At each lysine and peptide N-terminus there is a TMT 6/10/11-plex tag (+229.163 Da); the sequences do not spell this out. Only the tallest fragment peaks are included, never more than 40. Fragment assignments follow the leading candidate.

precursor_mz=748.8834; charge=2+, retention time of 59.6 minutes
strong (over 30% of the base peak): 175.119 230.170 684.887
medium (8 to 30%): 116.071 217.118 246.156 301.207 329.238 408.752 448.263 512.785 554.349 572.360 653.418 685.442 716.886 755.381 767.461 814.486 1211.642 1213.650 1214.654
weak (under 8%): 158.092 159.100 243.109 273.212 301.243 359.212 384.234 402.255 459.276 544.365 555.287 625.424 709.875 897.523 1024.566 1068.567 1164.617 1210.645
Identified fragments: 175.119 -> y1 +R, 301.207 -> b1 +A, 402.255 -> b2 +T, 459.276 -> b3 +G, 572.360 -> b4 +I, 685.442 -> b5 +I, 814.486 -> b6 +E, 158.092 -> y1-NH3, 554.349 -> b4-H2O, 897.523 -> b7-CH4SO, 273.212 -> a1, 544.365 -> a4, 716.886 -> precursor-CH4SO²⁺, 230.170 -> whole tag
Sequence: ATGIIEM[Oxidation]VM[Oxidation]DR
Estimated confidence: very strong
PTMs: oxidation on M7 and oxidation on M9 | Formula: C59[13C]4H110N15[15N]O21S2 | Share of listed intensity explained: 39% | Protein match: Myomesin 2 (MYOM2, F7AS17) | Residues: 1069-1079 | Organism: Equus caballus | Neutral mass: 1495.752 Da

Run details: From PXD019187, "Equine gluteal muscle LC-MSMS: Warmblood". organism=Equus caballus. Recorded for this sample: strain: Warmblood; material: gluteus medius muscle; mixed groups: myofibrillar myopathy and control horses in one TMT10 set; extract: RIPA buffer protein extract, tryptic peptides. Protein cleavage by trypsin. Analysis was carried out on Q Exactive HF.